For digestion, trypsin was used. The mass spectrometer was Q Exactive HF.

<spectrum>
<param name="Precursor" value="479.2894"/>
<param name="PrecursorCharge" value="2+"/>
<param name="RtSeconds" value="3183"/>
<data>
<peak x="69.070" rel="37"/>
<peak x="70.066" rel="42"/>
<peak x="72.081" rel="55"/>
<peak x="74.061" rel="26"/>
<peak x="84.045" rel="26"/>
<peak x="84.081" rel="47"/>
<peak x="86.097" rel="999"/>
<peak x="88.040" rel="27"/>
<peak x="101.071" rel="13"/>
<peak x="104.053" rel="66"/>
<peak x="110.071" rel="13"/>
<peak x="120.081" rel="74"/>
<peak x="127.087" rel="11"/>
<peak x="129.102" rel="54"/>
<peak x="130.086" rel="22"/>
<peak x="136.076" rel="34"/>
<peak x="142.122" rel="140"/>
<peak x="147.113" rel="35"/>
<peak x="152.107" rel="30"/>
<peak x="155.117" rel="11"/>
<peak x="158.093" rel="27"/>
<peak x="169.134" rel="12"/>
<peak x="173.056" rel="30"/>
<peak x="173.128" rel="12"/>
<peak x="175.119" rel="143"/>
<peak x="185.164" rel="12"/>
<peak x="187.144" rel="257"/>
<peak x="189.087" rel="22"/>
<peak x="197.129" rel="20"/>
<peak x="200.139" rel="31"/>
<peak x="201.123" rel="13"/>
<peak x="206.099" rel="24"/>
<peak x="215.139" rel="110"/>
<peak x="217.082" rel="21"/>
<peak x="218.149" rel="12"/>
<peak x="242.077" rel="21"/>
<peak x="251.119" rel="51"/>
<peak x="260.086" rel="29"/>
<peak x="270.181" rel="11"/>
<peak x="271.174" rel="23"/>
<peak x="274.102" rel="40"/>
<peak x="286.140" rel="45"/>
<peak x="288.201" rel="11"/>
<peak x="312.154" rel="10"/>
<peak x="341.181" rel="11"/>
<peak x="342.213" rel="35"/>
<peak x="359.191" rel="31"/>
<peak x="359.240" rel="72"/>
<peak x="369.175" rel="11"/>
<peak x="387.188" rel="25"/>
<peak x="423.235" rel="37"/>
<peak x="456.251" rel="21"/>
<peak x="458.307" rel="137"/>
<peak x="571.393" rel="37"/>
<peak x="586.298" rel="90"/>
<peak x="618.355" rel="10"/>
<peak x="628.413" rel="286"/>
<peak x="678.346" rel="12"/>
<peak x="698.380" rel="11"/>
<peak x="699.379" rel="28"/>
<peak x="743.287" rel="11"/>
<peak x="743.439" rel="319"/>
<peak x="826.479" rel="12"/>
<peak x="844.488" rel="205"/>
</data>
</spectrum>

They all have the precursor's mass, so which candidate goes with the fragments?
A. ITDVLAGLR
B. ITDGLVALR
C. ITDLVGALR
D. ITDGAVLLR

Answer: B

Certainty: very high
Marked peaks:
  72.081 V immonium
  74.061 T immonium
  86.097 L/I immonium
  88.040 D immonium
  158.093 y1-NH3
  173.056 internal DG
  175.119 y1
  187.144 a2
  189.087 internal TD-CO
  197.129 b2-H2O
  215.139 b2
  217.082 internal TD
  270.181 internal GLV
  271.174 y2-NH3
  274.102 internal TDG
  286.140 internal DGL
  288.201 y2
  312.154 b3-H2O
  342.213 y3-NH3
  359.191 a4
  359.240 y3
  369.175 b4-H2O
  387.188 b4
  458.307 y4
  571.393 y5
  628.413 y6
  743.439 y7
  826.479 y8-H2O
  844.488 y8